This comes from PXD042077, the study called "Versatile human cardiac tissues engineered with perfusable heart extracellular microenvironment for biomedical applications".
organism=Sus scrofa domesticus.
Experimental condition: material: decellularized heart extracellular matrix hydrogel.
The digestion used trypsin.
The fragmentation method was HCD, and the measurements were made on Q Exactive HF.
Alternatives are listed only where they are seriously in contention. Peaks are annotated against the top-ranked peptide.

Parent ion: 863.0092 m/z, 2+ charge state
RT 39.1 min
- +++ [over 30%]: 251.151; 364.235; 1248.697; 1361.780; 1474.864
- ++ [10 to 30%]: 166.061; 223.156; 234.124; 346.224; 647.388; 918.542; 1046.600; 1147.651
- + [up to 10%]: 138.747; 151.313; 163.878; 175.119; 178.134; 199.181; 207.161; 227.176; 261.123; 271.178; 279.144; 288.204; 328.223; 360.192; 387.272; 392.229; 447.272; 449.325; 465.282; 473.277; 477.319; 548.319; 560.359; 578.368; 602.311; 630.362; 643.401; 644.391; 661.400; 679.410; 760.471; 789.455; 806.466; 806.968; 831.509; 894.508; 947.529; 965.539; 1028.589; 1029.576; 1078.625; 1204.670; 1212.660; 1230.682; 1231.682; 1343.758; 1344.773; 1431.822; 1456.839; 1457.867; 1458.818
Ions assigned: 175.119 -> y1 +R | 288.204 -> y2 +L | 387.272 -> y3 +V | 647.388 -> y5 +PY | 760.471 -> y6 +I | 831.509 -> y7 +A | 918.542 -> y8 +S | 1046.600 -> y9 +Q | 1147.651 -> y10 +T | 1248.697 -> y11 +T | 1361.780 -> y12 +I | 1474.864 -> y13 +L | 806.466 -> y14++ +H | 251.151 -> b2 +IH | 364.235 -> b3 +L | 477.319 -> b4 +I | 578.368 -> b5 +T | 679.410 -> b6 +T | 894.508 -> b8 +QS | 965.539 -> b9 +A | 1078.625 -> b10 +I | 271.178 -> y2-NH3 | 630.362 -> y5-NH3 | 1028.589 -> y9-H2O | 1029.576 -> y9-NH3 | 1230.682 -> y11-H2O | 1343.758 -> y12-H2O | 346.224 -> b3-H2O | 560.359 -> b5-H2O | 661.400 -> b6-H2O | 947.529 -> b9-H2O | 223.156 -> a2 | 449.325 -> a4 | 199.181 -> internal LI-CO | 227.176 -> internal LI | 261.123 -> internal PY | 328.223 -> internal LIT | 360.192 -> internal PYV | 465.282 -> internal HLIT | 473.277 -> internal IPYV | 806.968 -> y14++ isotope | 1231.682 -> y11-H2O isotope | 1344.773 -> y12-H2O isotope
Peptide: IHLITTQSAIPYVLR
Probability correct: 0.99
Elemental formula: C80H133N21O21; Calculated monoisotopic mass: 1723.9985 Da; Bond coverage: 13 of 14; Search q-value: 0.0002; Order not shown by the fragments: P11-Y12